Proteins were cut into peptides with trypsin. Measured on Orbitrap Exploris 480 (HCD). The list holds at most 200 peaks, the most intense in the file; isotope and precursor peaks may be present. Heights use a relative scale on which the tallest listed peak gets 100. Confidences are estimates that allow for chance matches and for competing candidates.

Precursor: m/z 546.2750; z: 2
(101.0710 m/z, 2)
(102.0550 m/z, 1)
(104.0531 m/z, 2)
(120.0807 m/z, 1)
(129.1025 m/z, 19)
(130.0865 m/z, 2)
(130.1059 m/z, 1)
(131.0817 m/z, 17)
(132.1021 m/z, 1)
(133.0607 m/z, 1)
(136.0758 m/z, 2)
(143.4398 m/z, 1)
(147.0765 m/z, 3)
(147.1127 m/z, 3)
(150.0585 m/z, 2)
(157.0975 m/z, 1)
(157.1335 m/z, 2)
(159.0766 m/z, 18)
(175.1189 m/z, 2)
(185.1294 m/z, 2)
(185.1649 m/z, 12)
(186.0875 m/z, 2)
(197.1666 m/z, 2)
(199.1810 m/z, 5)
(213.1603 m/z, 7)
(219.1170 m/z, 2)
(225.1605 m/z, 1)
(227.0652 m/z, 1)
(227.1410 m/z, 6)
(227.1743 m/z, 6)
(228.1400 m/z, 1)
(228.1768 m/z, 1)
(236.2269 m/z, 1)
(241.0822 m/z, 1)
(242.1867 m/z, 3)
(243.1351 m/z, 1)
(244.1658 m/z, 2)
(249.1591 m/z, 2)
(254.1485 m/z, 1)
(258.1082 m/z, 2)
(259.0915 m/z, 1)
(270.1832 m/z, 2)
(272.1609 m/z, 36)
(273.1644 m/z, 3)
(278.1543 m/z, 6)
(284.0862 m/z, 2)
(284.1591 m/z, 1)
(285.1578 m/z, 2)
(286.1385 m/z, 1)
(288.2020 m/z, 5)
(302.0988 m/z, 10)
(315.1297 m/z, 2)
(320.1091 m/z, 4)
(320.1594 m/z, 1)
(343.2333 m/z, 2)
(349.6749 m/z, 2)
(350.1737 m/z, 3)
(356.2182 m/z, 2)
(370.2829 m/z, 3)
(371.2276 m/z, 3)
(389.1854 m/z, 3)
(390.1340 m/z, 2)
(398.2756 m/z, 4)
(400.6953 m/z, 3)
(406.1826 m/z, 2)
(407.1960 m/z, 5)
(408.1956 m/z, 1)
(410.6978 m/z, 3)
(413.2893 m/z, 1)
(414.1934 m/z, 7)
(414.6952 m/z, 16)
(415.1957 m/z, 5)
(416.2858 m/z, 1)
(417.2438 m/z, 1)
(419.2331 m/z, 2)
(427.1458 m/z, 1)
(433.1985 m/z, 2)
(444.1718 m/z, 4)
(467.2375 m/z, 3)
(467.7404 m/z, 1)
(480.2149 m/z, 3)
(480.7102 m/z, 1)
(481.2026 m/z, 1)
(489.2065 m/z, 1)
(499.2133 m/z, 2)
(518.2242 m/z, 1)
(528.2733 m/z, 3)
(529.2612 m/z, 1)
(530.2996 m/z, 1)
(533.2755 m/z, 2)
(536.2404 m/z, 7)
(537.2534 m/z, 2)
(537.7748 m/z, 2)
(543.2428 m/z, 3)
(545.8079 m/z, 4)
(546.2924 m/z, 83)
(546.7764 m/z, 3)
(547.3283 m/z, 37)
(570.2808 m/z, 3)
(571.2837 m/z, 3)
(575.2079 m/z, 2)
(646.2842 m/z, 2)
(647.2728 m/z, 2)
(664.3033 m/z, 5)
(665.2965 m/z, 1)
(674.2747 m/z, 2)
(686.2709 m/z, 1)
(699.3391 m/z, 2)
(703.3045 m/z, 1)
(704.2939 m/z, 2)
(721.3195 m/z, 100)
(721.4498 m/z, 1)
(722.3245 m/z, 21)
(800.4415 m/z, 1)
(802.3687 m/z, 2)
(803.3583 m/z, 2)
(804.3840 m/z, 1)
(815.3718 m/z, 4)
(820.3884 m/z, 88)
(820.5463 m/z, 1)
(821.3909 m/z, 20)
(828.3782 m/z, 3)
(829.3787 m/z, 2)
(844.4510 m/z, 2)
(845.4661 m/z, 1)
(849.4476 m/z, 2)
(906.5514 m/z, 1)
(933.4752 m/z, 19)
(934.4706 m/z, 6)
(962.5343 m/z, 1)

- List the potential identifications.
  SAIVGQEEMK
Confidence in the match: very high

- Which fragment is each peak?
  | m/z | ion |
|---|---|
| 101.07 | Q immonium |
| 102.06 | E immonium |
| 104.05 | M immonium |
| 129.10 | y1-H2O |
| 130.09 | y1-NH3 |
| 130.11 | y1-H2O M+1 |
| 131.08 | a2 |
| 147.11 | y1 |
| 157.10 | int VG |
| 157.13 | int AI-CO |
| 159.08 | b2 |
| 185.13 | int AI |
| 185.16 | int IV-CO |
| 186.09 | int GQ |
| 213.16 | int IV |
| 241.08 | int EE-H2O |
| 244.17 | a3 |
| 254.15 | b3-H2O |
| 258.11 | int QE |
| 259.09 | int EE |
| 270.18 | int IVG |
| 272.16 | b3 |
| 273.16 | b3 M+1 |
| 278.15 | y2 |
| 285.16 | int VGQ |
| 315.13 | int GQE |
| 343.23 | a4 |
| 371.23 | b4 |
| 389.19 | y3-H2O |
| 390.13 | int EEM |
| 407.20 | y3 |
| 408.20 | y3 M+1 |
| 410.70 | y7++ |
| 444.17 | int GQEE |
| 467.24 | y8++ |
| 467.74 | y8++ M+1 |
| 518.22 | y4-H2O |
| 536.24 | y4 |
| 646.28 | y5-H2O |
| 647.27 | y5-NH3 |
| 664.30 | y5 |
| 703.30 | y6-H2O |
| 704.29 | y6-NH3 |
| 721.32 | y6 |
| 722.32 | y6 M+1 |
| 802.37 | y7-H2O |
| 803.36 | y7-NH3 |
| 820.39 | y7 |
| 821.39 | y7 M+1 |
| 933.48 | y8 |
| 934.47 | y8 M+1 |